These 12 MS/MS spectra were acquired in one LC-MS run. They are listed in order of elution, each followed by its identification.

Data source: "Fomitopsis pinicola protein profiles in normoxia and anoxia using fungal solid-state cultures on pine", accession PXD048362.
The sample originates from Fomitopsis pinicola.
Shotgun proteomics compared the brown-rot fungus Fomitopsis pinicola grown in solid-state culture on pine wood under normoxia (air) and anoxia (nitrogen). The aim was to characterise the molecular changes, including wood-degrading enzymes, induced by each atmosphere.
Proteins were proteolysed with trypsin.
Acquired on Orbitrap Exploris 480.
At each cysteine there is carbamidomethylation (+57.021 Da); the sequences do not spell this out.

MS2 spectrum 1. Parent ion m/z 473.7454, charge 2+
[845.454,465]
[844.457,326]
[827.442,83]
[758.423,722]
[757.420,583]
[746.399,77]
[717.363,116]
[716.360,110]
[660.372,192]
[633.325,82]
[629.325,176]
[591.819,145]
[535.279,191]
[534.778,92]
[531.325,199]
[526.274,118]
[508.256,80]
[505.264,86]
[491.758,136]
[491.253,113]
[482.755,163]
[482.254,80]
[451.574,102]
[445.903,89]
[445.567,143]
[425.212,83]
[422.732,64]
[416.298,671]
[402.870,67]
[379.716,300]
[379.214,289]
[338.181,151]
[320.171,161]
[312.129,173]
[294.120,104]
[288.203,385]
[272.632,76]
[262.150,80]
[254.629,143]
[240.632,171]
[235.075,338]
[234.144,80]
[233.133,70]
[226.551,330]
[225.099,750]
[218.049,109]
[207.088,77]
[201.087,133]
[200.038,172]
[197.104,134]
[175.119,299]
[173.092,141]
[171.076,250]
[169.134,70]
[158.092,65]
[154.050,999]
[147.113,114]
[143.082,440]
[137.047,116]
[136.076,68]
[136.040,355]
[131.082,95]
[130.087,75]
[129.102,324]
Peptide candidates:
  AELQAAESK 90%
Calculated monoisotopic mass: 945.4767 Da; Mass error: -0.5 ppm; Cleavages seen: 5 of 8; Measured neutral mass: 945.476 Da
Explained peaks:
- 129.102: y1-H2O
- 173.092: a2
- 201.087: b2
- 147.113: y1
- 505.264: y5
- 633.325: y6
- 234.144: y2
- 746.399: y7
- 130.087: y1-NH3
Probably mixed in: SM(ox)ISHSPEDLRK [z=3] - b2 235.075, y3 416.298, y4 531.325, y5 660.372, y6 757.420, y7 844.457

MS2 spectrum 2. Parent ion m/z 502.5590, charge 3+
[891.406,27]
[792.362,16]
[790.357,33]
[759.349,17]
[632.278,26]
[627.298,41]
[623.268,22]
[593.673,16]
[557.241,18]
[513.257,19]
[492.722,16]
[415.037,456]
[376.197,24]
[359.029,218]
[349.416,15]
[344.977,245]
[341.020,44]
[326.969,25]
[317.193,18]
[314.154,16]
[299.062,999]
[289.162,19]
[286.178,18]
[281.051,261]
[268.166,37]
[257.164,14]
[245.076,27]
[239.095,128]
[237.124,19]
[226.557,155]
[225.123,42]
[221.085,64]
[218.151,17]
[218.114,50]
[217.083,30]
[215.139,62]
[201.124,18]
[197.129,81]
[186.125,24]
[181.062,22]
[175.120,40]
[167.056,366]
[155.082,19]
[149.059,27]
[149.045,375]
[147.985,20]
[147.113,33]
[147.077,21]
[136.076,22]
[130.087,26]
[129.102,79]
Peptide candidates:
  ELDEQTYNHSNR 90%
Calculated monoisotopic mass: 1504.6542 Da; Mass error: +0.6 ppm; Cleavages seen: 8 of 11; Measured neutral mass: 1504.655 Da
Explained peaks:
- 215.139: a2
- 225.123: b2-H2O
- 627.298: y5
- 175.120: y1
- 790.357: y6
- 891.406: y7
- 632.278: y10++
- 376.197: y3
- 623.268: y10-H2O++
- 136.076: immonium Y
- 289.162: y2
- 513.257: y4
- 557.241: b9-NH3++
- 314.154: y5++

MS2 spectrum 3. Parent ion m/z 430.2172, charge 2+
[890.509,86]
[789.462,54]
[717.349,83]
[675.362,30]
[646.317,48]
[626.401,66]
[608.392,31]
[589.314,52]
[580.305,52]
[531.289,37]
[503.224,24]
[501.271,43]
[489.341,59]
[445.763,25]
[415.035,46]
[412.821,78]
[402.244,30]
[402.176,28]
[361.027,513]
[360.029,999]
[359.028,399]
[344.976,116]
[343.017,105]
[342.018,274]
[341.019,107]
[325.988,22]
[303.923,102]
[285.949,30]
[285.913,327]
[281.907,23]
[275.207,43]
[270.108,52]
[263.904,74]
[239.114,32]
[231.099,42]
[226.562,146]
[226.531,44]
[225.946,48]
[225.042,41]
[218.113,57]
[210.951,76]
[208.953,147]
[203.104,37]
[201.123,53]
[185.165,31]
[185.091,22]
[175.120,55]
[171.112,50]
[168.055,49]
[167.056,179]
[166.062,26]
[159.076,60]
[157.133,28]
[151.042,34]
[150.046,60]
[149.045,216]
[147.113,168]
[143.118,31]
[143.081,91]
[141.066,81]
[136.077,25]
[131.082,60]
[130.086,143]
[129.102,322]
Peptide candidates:
  AAADELNR 90%
Calculated monoisotopic mass: 858.4195 Da; Mass error: +0.4 ppm; Cleavages seen: 5 of 7; Measured neutral mass: 858.420 Da
Explained peaks:
- 143.081: b2
- 717.349: y6
- 175.120: y1
- 646.317: y5
- 531.289: y4
- 402.244: y3
Probably mixed in: LGTETYHTLKK [z=3] - y1 147.113, b2 171.112, y2 275.207, y4 489.341, y5 626.401, y6 789.462, y7 890.509

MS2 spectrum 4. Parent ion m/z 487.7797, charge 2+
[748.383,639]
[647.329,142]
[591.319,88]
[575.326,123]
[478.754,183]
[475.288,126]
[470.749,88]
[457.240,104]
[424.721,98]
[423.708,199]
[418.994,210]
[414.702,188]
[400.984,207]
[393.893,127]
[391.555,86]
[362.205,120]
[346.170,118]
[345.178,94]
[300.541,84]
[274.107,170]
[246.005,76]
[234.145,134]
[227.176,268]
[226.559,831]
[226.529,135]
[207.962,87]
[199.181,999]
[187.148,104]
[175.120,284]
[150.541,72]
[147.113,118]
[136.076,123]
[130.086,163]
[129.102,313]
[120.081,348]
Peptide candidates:
  LLTGDIQSK 99%
Calculated monoisotopic mass: 973.5444 Da; Mass error: +0.4 ppm; Cleavages seen: 5 of 8; Measured neutral mass: 973.545 Da
Explained peaks:
- 199.181: a2
- 748.383: y7
- 129.102: y1-H2O
- 227.176: b2
- 130.086: y1-NH3
- 234.145: y2
- 475.288: y4
- 362.205: y3
- 147.113: y1
- 345.178: y3-NH3

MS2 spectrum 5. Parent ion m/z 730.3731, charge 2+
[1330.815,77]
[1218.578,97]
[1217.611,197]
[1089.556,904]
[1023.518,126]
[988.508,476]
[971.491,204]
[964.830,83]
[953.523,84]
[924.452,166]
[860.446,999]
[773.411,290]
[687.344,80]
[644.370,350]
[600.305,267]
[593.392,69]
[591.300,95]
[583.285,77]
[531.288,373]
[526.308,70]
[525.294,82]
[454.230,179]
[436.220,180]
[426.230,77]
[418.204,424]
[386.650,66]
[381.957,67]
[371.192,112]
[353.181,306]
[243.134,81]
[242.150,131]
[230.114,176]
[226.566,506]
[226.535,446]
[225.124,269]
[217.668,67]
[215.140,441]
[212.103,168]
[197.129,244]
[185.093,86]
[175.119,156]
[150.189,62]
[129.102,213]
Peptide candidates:
  ELQTQSEIINER 99%
Calculated monoisotopic mass: 1458.7314 Da; Mass error: +0.1 ppm; Cleavages seen: 9 of 11; Measured neutral mass: 1458.732 Da
Explained peaks:
- 860.446: y7
- 1089.556: y9
- 988.508: y8
- 215.140: a2
- 418.204: y3
- 531.288: y4
- 644.370: y5
- 353.181: b3-H2O
- 773.411: y6
- 225.124: b2-H2O
- 1217.611: y10
- 454.230: b4-H2O
- 230.114: int QT
- 212.103: int QT-H2O
- 175.119: y1
- 242.150: int LQ
- 371.192: b3
- 243.134: b2

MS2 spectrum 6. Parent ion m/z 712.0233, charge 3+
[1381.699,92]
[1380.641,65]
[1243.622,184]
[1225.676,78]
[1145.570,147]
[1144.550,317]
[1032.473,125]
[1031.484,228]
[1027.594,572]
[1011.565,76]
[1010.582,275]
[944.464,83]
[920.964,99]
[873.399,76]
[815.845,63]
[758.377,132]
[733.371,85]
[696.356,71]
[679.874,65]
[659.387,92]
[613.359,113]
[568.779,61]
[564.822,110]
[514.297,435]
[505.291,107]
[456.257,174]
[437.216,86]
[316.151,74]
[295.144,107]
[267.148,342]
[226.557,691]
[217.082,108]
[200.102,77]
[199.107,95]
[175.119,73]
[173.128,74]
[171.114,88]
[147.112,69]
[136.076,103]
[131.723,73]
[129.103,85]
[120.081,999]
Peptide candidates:
  FFTGSTIHVLSADTNSPPSR 90%
Calculated monoisotopic mass: 2133.0491 Da; Mass error: -0.5 ppm; Cleavages seen: 8 of 19; Measured neutral mass: 2133.048 Da
Explained peaks:
- 120.081: immonium F
- 267.148: a2
- 1144.550: y11
- 1031.484: y10
- 1243.622: y12
- 456.257: y4
- 758.377: y7
- 295.144: b2
- 437.216: b8-H2O++
- 873.399: y8
- 175.119: y1

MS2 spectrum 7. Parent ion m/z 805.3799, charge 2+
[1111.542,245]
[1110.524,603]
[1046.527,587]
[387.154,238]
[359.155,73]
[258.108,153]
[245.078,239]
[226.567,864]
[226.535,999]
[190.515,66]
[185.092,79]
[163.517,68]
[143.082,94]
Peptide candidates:
  AADEIPSIEQYAM(ox)R 90%
Calculated monoisotopic mass: 1608.7454 Da; Mass error: -0.1 ppm; Cleavages seen: 4 of 13; Measured neutral mass: 1608.745 Da
Explained peaks:
- 1110.524: y9
- 1046.527: y9-CH4SO
- 387.154: b4
- 258.108: b3
- 143.082: b2
- 359.155: a4

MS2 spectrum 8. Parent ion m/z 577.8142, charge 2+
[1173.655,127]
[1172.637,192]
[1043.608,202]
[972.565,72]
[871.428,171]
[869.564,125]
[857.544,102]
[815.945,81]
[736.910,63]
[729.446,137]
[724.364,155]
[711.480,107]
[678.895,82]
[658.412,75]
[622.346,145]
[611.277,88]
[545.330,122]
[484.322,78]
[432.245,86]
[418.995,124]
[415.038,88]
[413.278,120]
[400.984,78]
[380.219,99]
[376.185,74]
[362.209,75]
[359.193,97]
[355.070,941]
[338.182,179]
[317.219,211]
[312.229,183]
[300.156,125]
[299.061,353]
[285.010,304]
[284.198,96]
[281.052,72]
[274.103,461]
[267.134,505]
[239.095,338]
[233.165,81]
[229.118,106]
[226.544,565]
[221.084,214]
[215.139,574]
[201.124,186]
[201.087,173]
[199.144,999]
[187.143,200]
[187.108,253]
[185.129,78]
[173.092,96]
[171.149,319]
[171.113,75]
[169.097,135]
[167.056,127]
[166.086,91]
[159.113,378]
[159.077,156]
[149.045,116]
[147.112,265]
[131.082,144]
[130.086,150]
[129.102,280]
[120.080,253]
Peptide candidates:
  GLIFISADYR 90%
Calculated monoisotopic mass: 1153.6132 Da; Mass error: +0.6 ppm; Cleavages seen: 5 of 9; Measured neutral mass: 1153.614 Da
Explained peaks:
- 120.080: immonium F
- 338.182: y2
- 871.428: y7
- 724.364: y6
- 284.198: b3
- 611.277: y5
- 171.113: b2
Probably mixed in: VSADIAEADKAILDGLK [z=3] - y1 147.112, b2 187.108, y3 317.219, y4 432.245, y5 545.330, y6 658.412, y7 729.446, y8 857.544, y9 972.565, y10 1043.608

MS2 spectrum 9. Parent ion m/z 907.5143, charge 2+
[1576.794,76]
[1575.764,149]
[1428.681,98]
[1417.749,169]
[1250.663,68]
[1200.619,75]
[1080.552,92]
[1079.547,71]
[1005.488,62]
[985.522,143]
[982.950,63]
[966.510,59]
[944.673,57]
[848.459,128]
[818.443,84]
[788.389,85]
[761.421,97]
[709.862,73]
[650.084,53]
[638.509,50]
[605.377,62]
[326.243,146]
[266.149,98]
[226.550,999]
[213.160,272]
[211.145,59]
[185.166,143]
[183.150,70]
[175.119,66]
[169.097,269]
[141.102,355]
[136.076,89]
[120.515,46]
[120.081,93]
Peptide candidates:
  IVLAPAAVNFGPELQFK 90%
Calculated monoisotopic mass: 1813.0138 Da; Mass error: +0.1 ppm; Cleavages seen: 6 of 16; Measured neutral mass: 1813.014 Da
Explained peaks:
- 213.160: b2
- 1417.749: y13
- 326.243: b3
- 185.166: a2
- 761.421: y6
- 120.081: immonium F
- 1080.552: y9 isotope
- 818.443: y7
- 1079.547: y9
Probably mixed in: APPIYATTSFVFNNSQHGADLFGLR [z=3] - b2 169.097, y1 175.119, b3 266.149, y5 605.377, y8 848.459, y9 985.522, y11 1200.619, y14 1575.764

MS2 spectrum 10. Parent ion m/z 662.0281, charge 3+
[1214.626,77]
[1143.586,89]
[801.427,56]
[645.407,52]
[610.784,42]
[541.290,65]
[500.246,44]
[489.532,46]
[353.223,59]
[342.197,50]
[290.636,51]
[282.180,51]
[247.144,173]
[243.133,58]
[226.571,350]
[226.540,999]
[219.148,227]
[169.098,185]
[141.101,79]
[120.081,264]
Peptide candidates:
  FVLEPAIAGDVAFIHAWK 90%
Calculated monoisotopic mass: 1983.0618 Da; Mass error: +0.3 ppm; Cleavages seen: 5 of 17; Measured neutral mass: 1983.062 Da
Explained peaks:
- 120.081: immonium F
- 219.148: a2
- 247.144: b2
- 1143.586: y10
- 1214.626: y11
- 541.290: y4
- 801.427: y6
- 282.180: int PAI

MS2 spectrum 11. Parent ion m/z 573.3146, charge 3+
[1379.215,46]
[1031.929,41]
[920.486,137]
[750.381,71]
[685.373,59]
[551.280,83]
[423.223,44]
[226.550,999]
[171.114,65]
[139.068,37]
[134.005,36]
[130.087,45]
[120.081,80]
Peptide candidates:
  IGIAAQMLGLAQGAFEK 90%
Calculated monoisotopic mass: 1716.9233 Da; Mass error: -0.8 ppm; Cleavages seen: 6 of 16; Measured neutral mass: 1716.922 Da
Explained peaks:
- 920.486: y9
- 551.280: y5
- 120.081: immonium F
- 750.381: y7
- 171.114: b2
- 685.373: b7
- 130.087: y1-NH3
- 423.223: y3

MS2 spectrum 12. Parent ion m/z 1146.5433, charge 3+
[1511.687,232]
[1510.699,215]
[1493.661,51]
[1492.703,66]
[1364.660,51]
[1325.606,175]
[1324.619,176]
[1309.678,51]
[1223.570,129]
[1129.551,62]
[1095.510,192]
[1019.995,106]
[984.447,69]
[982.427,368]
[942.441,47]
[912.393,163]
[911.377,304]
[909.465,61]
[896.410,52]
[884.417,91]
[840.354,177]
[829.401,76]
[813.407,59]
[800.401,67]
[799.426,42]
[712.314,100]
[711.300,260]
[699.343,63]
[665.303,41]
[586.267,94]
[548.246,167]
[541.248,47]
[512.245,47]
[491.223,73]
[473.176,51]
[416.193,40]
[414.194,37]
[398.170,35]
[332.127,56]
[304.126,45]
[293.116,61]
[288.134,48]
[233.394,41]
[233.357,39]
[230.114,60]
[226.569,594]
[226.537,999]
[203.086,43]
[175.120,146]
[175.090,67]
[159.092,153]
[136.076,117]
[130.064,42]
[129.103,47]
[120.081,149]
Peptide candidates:
  WNGDIIGQGGPTNAQFASIWTQLAAEYGSNDR 90%
Calculated monoisotopic mass: 3436.6072 Da; Mass error: +0.2 ppm; Cleavages seen: 15 of 31; Measured neutral mass: 3436.608 Da
Explained peaks:
- 982.427: y9
- 911.377: y8
- 711.300: y6
- 1510.699: y13
- 1095.510: b11
- 840.354: y7
- 1324.619: y12
- 548.246: y5
- 159.092: immonium W
- 120.081: immonium F
- 175.120: y1
- 1223.570: y11
- 136.076: immonium Y
- 1019.995: y18-H2O++
- 586.267: b5
- 884.417: b8
- 491.223: y4
- 1492.703: b15-NH3
- 699.343: b6
- 293.116: int EY
- 230.114: int TQ
- 1493.661: y13-NH3
- 473.176: b4
- 288.134: int WT
- 512.245: int PTNAQ
- 416.193: int WTQ